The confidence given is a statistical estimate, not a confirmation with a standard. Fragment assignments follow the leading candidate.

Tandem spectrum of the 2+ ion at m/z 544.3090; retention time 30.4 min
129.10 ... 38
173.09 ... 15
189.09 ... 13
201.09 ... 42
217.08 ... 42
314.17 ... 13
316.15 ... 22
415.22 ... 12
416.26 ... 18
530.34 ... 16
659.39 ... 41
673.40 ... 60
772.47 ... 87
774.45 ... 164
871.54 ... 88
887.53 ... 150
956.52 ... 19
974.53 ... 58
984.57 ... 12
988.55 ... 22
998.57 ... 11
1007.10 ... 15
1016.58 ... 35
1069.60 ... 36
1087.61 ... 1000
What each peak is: prec at 1087.61, y7 at 871.54, y6 at 772.47, b2 at 217.08, y5 at 659.39, b3 at 316.15, y4 at 530.34, a2 at 189.09
Proposed peptide: SEVLEQRKV [98%]
PTMs: none; Calculated monoisotopic mass: 1086.6033 Da; Precursor mass error: +0.1 ppm; Backbone bonds with an ion: 4 of 8; From protein: Shootin-1 (SHTN1, A0MZ66); Position in protein: 191-199; Protein's organism: Homo sapiens; Neutral mass: 1086.603 Da; Residues the ladder does not order: S1-E2, Q6-V9
Looks chimeric with: AEITKEQRL/2 at m/z 544.31, with b2 at 201.09, b3 at 314.17, b4 at 415.22, y3 at 416.26, y5 at 673.40, y6 at 774.45, y7 at 887.53, b8 at 956.52, y8 at 1016.58

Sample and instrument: The sample comes from Homo sapiens. The analysis was done without digesting the sample with a protease. Data acquired on Q Exactive HF.